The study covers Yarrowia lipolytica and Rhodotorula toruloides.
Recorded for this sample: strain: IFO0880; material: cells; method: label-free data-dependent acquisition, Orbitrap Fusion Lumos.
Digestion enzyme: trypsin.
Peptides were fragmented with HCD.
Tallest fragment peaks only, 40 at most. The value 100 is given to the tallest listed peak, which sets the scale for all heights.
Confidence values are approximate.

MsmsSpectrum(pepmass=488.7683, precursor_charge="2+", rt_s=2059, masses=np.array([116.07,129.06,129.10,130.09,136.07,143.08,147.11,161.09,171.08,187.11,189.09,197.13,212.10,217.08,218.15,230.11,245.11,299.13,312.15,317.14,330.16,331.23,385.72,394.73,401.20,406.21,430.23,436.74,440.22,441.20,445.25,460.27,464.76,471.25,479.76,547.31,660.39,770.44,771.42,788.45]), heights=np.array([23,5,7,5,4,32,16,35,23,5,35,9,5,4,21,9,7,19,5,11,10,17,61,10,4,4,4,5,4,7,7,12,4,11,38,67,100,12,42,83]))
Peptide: STQLSELAK, 0.99
PTMs: none | Elemental formula: C41H73N11O16 | Explained intensity: 85% | Backbone bonds with an ion: 8 of 8 | Protein match: Protein of short-chain dehydrogenase/reductase SDR family (AAT19DRAFT_13993, A0A2T0AAD4) | Stretches of unproven order: none
Fragment assignments: {"147.11": "y1", "218.15": "y2", "331.23": "y3", "460.27": "y4", "547.31": "y5", "660.39": "y6", "788.45": "y7", "394.73": "y7^2", "445.25": "y8^2", "189.09": "b2", "317.14": "b3", "430.23": "b4", "129.10": "y1-H2O", "130.09": "y1-NH3", "770.44": "y7-H2O", "771.42": "y7-NH3", "385.72": "y7-H2O^2", "436.74": "y8-NH3^2", "171.08": "b2-H2O", "299.13": "b3-H2O", "161.09": "a2", "479.76": "parent-H2O^2", "212.10": "internal-TQ-H2O", "217.08": "internal-SE", "230.11": "internal-TQ", "312.15": "internal-LSE-H2O", "330.16": "internal-LSE", "401.20": "internal-SELA"}